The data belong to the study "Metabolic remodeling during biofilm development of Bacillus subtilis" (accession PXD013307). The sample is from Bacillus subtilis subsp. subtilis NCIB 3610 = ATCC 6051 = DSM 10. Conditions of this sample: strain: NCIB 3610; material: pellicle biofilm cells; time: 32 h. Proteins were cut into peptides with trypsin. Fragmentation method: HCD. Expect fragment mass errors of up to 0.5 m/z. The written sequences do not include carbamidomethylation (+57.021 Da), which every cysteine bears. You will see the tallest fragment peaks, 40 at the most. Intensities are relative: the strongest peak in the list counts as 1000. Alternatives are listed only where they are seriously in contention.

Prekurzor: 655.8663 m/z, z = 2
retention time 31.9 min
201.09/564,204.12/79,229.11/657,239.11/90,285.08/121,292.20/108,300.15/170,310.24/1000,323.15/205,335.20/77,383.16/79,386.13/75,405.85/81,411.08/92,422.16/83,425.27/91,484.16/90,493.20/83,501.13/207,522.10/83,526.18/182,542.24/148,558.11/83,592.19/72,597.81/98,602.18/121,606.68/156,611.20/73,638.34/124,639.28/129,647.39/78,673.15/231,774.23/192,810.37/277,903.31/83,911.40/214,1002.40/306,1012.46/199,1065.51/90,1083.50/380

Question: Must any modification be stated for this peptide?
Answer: No, none.

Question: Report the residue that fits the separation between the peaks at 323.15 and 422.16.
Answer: Delta = 99.01; match: valine (V) (residue mass 99.07).

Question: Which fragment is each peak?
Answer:
y2 204.12
b3 323.15
y3 335.20
b4 422.16
y5 493.20
y6 592.19

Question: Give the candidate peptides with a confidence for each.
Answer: GHQVVVVVSAMGK (0.99)

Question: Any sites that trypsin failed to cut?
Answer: Missed cleavages: none.

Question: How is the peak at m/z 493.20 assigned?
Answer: Peak m/z 493.20 -> y5: the last 5 residues (SAMGK), charge 1+.